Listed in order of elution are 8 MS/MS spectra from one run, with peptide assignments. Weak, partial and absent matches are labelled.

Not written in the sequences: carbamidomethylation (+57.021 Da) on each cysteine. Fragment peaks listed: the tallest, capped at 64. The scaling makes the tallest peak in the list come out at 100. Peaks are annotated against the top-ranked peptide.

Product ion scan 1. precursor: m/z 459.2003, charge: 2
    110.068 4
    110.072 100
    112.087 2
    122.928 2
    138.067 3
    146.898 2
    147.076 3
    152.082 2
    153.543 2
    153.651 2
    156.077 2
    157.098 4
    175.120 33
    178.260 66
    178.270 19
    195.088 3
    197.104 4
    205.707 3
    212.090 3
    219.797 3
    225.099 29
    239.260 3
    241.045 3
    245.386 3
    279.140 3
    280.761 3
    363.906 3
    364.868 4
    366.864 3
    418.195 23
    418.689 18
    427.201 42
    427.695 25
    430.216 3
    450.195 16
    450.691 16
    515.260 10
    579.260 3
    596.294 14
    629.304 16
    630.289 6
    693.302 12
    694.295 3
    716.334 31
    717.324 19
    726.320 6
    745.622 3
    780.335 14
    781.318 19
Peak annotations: 110.072 [H immonium], 112.087 [R-NH3 immonium], 175.120 [y1], 197.104 [a2], 225.099 [b2], 427.201 [prec-CH4SO 2+], 450.195 [prec-H2O 2+], 450.691 [prec-NH3 2+], 515.260 [y5-CH4SO], 579.260 [y5], 629.304 [y6-CH4SO], 693.302 [y6], 716.334 [y7-CH4SO], 780.335 [y7]
Sequence: HSNAM[+15.9949]ADR
Reliability: moderate
Competing matches: none found

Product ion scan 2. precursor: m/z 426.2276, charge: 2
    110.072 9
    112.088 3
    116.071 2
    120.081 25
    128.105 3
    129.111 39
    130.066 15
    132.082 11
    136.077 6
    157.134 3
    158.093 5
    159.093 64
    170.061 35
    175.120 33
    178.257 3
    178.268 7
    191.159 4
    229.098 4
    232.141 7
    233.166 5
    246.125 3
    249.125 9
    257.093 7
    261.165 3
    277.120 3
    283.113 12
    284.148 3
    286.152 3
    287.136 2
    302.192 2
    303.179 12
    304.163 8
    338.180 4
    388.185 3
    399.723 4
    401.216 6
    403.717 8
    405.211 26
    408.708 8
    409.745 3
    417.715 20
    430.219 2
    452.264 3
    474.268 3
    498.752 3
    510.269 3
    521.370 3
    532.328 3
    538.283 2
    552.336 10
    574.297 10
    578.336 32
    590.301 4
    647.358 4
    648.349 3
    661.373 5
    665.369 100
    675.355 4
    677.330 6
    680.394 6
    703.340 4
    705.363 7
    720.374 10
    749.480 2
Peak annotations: none made
Sequence: no reliable match

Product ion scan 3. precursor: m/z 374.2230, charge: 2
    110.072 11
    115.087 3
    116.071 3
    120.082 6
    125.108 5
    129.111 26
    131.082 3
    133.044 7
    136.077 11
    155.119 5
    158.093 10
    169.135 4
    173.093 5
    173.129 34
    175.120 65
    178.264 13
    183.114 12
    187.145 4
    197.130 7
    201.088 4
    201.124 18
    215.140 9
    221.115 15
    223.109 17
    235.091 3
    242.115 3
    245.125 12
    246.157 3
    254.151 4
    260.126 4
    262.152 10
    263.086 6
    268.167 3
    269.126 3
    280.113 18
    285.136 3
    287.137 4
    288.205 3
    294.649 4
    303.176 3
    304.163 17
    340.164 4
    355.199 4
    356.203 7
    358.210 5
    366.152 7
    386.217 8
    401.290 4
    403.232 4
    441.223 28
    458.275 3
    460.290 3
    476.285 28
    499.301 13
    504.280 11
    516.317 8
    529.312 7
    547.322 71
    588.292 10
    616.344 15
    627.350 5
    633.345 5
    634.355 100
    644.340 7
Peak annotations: 158.093 [y1-NH3], 173.093 [internal AT], 173.129 [a2], 175.120 [y1], 183.114 [b2-H2O], 187.145 [internal TI-CO], 197.130 [internal TI-H2O], 201.124 [b2], 215.140 [internal TI], 242.115 [internal SAT-H2O], 245.125 [y2-NH3], 254.151 [b3-H2O], 260.126 [internal SAT], 262.152 [y2], 355.199 [b4-H2O], 358.210 [y3-NH3], 458.275 [y4-H2O], 476.285 [y4], 529.312 [y5-H2O], 547.322 [y5], 616.344 [y6-H2O], 634.355 [y6]
Sequence: LSATISR
Reliability: high
Competing matches: none found
Modifications: none
Chemical formula: C31H58N10O11
Calculated mass: 746.4287 Da
Intensity explained: 57%
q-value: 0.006

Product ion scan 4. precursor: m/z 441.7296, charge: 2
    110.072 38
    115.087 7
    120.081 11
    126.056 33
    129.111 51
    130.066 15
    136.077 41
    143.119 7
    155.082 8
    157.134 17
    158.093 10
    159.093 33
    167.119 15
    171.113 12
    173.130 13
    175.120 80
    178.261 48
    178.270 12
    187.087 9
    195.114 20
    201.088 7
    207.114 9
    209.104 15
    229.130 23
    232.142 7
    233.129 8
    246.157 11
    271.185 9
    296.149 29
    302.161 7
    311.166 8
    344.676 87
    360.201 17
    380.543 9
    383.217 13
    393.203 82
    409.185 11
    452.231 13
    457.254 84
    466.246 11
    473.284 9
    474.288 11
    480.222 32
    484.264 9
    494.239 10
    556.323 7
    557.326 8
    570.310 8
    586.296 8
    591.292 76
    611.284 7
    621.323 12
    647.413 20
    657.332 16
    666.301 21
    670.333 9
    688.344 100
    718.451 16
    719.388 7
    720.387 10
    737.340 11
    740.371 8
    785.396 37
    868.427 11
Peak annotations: 136.077 [Y immonium], 143.119 [a2], 158.093 [y1-NH3], 171.113 [b2], 175.120 [y1], 232.142 [y2], 466.246 [y4], 719.388 [y7-CH4SO]
Sequence: VAVM[+15.9949]YAGR
Reliability: low
Competing matches: none found
Likely co-fragmented peptide: HAEAAWAEPGQR (3+), giving 209.104 [b2], 360.201 [y3], 409.185 [b4], 457.254 [y4], 480.222 [b5], 586.296 [y5], 657.332 [y6], 666.301 [b6], 737.340 [b7]

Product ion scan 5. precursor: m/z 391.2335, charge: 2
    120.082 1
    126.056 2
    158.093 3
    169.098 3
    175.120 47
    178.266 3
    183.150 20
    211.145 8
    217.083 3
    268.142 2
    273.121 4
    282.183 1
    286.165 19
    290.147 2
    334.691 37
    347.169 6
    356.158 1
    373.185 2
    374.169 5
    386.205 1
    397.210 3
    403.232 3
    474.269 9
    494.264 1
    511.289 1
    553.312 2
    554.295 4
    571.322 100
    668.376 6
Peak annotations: 158.093 [y1-NH3], 169.098 [internal PA], 175.120 [y1], 183.150 [a2], 211.145 [b2], 273.121 [y2-NH3], 282.183 [internal PAL], 286.165 [y5 2+], 290.147 [y2], 334.691 [y6 2+], 386.205 [y3-NH3], 397.210 [internal PALD], 403.232 [y3], 474.269 [y4], 494.264 [internal PPALD], 553.312 [y5-H2O], 554.295 [y5-NH3], 571.322 [y5], 668.376 [y6]
Sequence: LPPALDR
Reliability: high
Competing matches: none found
Modifications: none
Chemical formula: C35H60N10O10
Calculated mass: 780.4494 Da
Intensity explained: 91%
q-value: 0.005

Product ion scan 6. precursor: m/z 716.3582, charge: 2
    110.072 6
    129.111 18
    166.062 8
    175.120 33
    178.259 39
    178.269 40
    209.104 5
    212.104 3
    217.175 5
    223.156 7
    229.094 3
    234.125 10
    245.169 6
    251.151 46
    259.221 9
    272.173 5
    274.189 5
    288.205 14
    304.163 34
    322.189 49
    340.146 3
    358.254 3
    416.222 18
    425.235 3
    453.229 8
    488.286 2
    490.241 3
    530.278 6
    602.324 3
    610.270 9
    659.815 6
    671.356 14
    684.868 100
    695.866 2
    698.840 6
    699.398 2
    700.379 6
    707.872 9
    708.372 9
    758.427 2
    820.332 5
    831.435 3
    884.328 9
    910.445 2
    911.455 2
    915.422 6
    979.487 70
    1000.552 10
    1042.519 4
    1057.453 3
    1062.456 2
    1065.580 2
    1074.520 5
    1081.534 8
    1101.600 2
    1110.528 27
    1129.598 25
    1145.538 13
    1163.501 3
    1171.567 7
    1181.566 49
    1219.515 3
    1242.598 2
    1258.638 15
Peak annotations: 110.072 [H immonium], 175.120 [y1], 223.156 [a2], 251.151 [b2], 274.189 [y2], 322.189 [b3], 340.146 [internal HAM], 425.235 [a4], 453.229 [b4], 659.815 [y12 2+], 979.487 [y9], 1110.528 [y10], 1181.566 [y11]
Sequence: LHAMPTSAGYEVR
Reliability: high
Competing matches: none found
Modifications: none
Chemical formula: C62H98N18O19S
Calculated mass: 1430.6976 Da
Intensity explained: 37%
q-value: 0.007

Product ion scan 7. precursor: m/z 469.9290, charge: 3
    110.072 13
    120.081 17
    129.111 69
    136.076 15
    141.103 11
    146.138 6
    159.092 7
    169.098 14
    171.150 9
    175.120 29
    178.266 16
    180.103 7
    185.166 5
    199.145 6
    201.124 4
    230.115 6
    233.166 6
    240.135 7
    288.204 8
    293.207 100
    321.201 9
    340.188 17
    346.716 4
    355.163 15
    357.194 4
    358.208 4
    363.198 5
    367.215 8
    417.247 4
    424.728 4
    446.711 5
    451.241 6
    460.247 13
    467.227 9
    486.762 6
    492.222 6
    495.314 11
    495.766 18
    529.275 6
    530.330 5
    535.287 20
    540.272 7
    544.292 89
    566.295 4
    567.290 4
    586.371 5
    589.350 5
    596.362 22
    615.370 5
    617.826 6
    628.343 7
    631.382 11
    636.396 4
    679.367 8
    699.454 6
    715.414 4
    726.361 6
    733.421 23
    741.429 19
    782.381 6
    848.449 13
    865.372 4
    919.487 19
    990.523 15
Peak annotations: none made
Sequence: unassigned

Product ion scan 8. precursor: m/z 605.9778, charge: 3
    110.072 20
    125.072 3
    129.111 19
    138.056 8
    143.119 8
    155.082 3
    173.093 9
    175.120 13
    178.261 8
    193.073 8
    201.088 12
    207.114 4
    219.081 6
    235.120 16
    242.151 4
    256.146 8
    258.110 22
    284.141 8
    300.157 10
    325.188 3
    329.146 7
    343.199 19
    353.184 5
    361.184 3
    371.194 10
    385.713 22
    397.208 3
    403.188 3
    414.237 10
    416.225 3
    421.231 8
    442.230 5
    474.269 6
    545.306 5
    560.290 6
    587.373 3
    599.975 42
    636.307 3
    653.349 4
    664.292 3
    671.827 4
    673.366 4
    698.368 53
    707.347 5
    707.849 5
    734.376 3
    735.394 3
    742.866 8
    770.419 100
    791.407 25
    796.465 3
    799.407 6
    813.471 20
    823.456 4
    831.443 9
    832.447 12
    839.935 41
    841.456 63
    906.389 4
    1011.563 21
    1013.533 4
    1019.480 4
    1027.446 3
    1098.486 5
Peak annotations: 110.072 [H immonium], 173.093 [internal EA-CO], 175.120 [y1], 201.088 [internal EA], 235.120 [b2], 256.146 [internal PW-CO], 284.141 [internal PW], 300.157 [internal PTT], 403.188 [b3-H2O], 474.269 [y4], 560.290 [y14 3+], 599.975 [prec-H2O 3+], 671.827 [b11 2+], 698.368 [y12 2+], 791.407 [y13 2+], 839.935 [y14 2+], 1013.533 [y9]
Sequence: HPWPERPEEALPTTR
Reliability: high
Competing matches: none found
Modifications: none
Chemical formula: C81H122N24O24
Calculated mass: 1814.9064 Da
Intensity explained: 36%
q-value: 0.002

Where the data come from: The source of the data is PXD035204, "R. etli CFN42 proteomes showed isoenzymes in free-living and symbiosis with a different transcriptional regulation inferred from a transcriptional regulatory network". Sampled organism(s): Rhizobium etli CFN 42. The sample: strain: CFN42; material: bacteroids from root nodules; setting: symbiosis with Phaseolus vulgaris; time: 18 days post-inoculation. Proteolytic enzyme: trypsin. Fragmentation was carried out by HCD, with LTQ as the instrument.